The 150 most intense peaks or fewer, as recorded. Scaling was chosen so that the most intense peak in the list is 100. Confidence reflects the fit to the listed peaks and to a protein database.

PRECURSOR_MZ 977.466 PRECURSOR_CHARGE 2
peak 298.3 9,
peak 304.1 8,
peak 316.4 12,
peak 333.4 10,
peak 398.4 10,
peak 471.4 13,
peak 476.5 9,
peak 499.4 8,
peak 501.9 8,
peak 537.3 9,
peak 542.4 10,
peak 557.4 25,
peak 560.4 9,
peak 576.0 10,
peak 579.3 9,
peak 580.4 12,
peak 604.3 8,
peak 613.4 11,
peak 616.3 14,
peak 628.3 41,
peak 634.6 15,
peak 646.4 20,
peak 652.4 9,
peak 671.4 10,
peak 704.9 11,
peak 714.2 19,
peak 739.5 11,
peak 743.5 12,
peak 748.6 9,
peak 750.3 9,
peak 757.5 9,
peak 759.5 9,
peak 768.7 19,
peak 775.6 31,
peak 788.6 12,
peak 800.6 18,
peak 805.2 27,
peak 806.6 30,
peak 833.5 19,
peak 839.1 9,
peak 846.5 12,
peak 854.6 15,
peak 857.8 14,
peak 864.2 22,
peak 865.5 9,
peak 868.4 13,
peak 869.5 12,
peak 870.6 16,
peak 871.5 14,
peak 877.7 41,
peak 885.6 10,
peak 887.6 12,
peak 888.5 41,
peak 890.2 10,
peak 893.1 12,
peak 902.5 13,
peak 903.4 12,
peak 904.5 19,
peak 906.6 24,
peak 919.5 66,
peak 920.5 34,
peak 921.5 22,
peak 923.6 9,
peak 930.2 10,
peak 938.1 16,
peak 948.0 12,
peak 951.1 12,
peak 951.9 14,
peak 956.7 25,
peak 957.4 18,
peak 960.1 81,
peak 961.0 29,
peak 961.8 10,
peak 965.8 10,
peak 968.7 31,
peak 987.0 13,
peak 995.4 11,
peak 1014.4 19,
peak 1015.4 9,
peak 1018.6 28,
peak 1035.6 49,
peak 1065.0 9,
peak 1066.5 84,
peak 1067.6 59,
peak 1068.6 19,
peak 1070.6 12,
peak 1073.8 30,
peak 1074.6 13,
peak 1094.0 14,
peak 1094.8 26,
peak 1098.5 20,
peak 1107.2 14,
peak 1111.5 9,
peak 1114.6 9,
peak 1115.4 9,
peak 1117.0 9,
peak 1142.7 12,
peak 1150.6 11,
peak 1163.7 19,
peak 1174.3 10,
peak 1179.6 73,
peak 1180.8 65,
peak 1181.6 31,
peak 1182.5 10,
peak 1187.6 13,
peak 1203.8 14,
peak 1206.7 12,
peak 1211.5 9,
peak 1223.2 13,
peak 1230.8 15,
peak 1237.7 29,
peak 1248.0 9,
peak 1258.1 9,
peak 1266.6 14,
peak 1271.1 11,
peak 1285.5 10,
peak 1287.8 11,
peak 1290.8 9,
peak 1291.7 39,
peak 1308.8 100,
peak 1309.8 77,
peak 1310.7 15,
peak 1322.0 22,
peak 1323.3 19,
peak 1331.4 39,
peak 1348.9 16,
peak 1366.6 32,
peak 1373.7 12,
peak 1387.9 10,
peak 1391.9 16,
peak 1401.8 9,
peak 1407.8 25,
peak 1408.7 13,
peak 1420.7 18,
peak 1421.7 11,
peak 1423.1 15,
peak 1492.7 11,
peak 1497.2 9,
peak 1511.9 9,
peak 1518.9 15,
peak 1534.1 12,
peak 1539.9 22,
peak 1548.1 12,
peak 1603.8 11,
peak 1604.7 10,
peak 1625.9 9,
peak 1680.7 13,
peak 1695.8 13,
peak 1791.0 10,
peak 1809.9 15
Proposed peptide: AEAGSMVELFNGNTSLGEK
Estimated probability: 0.99
Calculated mass: 1952.9150 Da
Explained intensity: 33%
Backbone bonds with an ion: 7 of 18
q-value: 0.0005
Assignments: 919.5 -> y(9) | 1066.5 -> y(10) | 1179.6 -> y(11) | 1308.8 -> y(12) | 1407.8 -> y(13) | 1625.9 -> y(15) | 877.7 -> y(17) 2+ | 646.4 -> b(7) | 775.6 -> b(8) | 888.5 -> b(9) | 1035.6 -> b(10) | 1291.7 -> y(12)-NH3 | 628.3 -> b(7)-H2O | 1603.8 -> b(16)-H2O | 968.7 -> precursor-H2O 2+ | 920.5 -> y(9) iso1 | 1067.6 -> y(10) iso1 | 1180.8 -> y(11) iso1 | 1309.8 -> y(12) iso1 | 1408.7 -> y(13) iso1 | 1604.7 -> b(16)-H2O iso1

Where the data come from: Species listed for the study: Bathymodiolus thermophilus and Bathymodiolus azoricus. Recorded for this sample: material: gill tissue. The proteins underwent trypsin digestion. Fragments were measured at unit resolution, so match them within 0.5 m/z.